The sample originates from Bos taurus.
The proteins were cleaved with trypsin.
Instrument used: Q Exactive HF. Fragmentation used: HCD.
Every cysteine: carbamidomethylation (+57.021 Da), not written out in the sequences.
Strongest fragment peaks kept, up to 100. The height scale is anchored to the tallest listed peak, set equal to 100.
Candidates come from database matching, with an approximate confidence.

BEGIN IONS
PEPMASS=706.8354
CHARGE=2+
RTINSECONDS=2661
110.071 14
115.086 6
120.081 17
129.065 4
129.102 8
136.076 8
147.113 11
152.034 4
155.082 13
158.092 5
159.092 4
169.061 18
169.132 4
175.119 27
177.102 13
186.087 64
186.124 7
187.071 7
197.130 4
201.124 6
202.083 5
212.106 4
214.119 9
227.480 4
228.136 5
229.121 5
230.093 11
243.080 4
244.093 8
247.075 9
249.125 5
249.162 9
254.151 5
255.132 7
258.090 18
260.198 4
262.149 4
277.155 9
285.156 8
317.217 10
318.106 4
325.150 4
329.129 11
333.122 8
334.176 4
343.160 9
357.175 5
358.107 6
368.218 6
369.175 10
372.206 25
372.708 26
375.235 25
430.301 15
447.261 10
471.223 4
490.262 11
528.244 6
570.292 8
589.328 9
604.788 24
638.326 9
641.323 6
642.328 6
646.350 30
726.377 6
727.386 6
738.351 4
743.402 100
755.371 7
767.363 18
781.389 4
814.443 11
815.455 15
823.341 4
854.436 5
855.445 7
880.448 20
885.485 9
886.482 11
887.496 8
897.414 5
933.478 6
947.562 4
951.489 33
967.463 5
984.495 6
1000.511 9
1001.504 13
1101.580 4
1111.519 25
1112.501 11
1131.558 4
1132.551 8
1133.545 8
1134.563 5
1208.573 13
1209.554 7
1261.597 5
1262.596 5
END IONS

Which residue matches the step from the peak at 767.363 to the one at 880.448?
They sit 113.085 apart, and that matches leucine or isoleucine (L/I) (residue mass 113.084).

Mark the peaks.
y1+ +R 175.12
y5+ 638.33
y6+ +E 767.36
y7+ +L 880.45
y8+ +A 951.49
y9+ +C 1111.52
y10+ +P 1208.57
y10++ 604.79
y1-NH3+ 158.09
y8-H2O+ 933.48
a2+ 177.10
imm. F 120.08

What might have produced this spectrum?
GFPCALENTFTR
Certainty: very strong, 99%
Likely co-fragmented peptide: GQVGGEINVEMDAAPGVDLSR, charge 3, m/z 705.34; its peaks: b2+ 186.09, y2+ 262.15, b3+ 285.16, y3+ 375.24, y4+ 490.26, b6+ 528.24, y5+ 589.33, b7+ 641.32, y6+ 646.35, y7+ 743.40, b8+ 755.37, y8+ 814.44, b9+ 854.44, y10+ 1000.51